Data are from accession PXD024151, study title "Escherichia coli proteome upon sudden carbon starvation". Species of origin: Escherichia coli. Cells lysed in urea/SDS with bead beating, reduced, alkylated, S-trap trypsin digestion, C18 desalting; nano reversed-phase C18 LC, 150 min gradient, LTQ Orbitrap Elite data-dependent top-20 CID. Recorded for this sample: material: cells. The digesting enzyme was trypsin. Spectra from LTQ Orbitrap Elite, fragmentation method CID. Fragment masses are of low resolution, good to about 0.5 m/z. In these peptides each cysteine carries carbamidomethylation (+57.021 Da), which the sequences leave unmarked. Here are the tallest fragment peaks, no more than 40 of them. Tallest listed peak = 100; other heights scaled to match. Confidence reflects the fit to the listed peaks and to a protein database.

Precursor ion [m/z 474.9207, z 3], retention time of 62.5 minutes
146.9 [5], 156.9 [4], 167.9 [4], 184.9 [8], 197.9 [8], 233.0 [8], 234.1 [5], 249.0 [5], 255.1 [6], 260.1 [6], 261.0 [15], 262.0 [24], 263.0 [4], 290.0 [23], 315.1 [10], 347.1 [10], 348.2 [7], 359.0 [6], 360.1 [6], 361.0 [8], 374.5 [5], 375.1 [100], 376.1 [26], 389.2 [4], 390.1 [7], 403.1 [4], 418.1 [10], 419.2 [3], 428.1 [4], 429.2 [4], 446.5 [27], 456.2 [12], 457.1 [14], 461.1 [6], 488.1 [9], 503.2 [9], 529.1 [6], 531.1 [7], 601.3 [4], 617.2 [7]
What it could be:
* GAS(-h2o)GYLPEHTLPAK [favoured, 75%]
Labelled peaks: y8(2+) at 446.5; y13(3+) at 456.2; y3 at 315.1; b5 at 418.1; y9(2+) or a6 at 503.2; b3 at 197.9; b6 at 531.1; b4 at 255.1; y5 at 529.1; y1 at 146.9; y4 at 428.1; b5 M+1 at 419.2